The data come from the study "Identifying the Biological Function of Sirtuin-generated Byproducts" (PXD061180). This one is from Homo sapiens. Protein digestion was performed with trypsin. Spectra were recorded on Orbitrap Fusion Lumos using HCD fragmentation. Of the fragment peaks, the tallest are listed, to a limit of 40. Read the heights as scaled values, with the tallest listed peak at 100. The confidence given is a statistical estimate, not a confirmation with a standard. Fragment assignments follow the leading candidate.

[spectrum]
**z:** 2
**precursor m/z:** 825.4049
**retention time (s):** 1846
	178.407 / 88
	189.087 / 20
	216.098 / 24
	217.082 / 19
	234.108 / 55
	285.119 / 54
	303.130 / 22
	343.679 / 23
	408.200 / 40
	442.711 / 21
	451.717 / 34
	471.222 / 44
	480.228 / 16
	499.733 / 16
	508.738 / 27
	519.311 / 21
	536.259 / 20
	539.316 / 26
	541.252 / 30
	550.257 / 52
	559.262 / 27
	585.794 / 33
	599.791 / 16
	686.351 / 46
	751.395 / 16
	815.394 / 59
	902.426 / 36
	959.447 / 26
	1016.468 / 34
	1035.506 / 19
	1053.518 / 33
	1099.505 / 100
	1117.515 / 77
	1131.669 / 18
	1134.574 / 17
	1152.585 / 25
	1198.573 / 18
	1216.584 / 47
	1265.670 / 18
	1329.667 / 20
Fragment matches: 234.108 y2 +TN; 539.316 b2 +[TMTpro]-SF; 686.351 b3 +M[Oxidation]; 815.394 b4 +E; 902.426 b5 +S; 959.447 b6 +G; 1016.468 b7 +G; 1117.515 b8 +T; 1216.584 b9 +V; 1329.667 b10 +L; 216.098 y2-H2O; 217.082 y2-NH3; 303.130 y3-H2O; 751.395 b4-CH4SO; 1053.518 b8-CH4SO; 1099.505 b8-H2O; 1152.585 b9-CH4SO; 1198.573 b9-H2O; 1265.670 b10-CH4SO; 189.087 internal-ST
Match: [TMTpro]-SFM[Oxidation]ESGGTVLSTN
Certainty: confident, 99%
Calculated monoisotopic mass: 1648.7939 Da
Bonds covered: 10 of 12
From protein: Protein SGT1 homolog (SUGT1, Q9Y2Z0)
Location: 331-343
Taxon: Homo sapiens
Precursor neutral mass: 1648.795 Da
Termini: one end was not made by the enzyme
Order not shown by the fragments: S1-F2, T12-N13